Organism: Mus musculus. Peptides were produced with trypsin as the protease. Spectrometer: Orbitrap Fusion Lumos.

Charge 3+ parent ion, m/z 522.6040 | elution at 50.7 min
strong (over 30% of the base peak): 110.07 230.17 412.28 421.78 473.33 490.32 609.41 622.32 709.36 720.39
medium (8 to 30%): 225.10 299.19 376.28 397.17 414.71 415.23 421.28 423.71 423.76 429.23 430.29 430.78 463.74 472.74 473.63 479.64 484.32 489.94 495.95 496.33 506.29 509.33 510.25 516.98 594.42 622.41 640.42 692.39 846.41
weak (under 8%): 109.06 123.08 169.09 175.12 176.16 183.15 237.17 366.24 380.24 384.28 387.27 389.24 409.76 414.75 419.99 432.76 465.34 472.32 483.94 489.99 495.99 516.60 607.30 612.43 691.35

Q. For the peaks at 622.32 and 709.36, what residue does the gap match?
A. They sit 87.04 apart, and that matches serine (S) (residue mass 87.03).

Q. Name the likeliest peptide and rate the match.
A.
* [+229.1629]-S[+79.9663]IPIHSC[+45.9877]PK[+229.1629] 0.99

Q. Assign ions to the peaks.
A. 110.07 [immonium H] | 225.10 [int HS] | 230.17 [cleaved tag] | 237.17 [y2 2+] | 376.28 [y1] | 380.24 [b5-H3PO4 2+] | 397.17 [b1] | 412.28 [b2-H3PO4] | 414.71 [y5-H2O 2+] | 423.71 [y5 2+] | 423.76 [b6-H3PO4 2+] | 429.23 [b5 2+] | 463.74 [b6-H2O 2+] | 472.74 [b6 2+] | 473.33 [y2] | 489.94 [precursor-H3PO4 3+] | 509.33 [b3-H3PO4] | 510.25 [b2] | 516.60 [precursor-H2O 3+] | 607.30 [b3] | 622.32 [y3] | 622.41 [b4-H3PO4] | 691.35 [y4-H2O] | 692.39 [a4] | 709.36 [y4] | 720.39 [b4] | 846.41 [y5]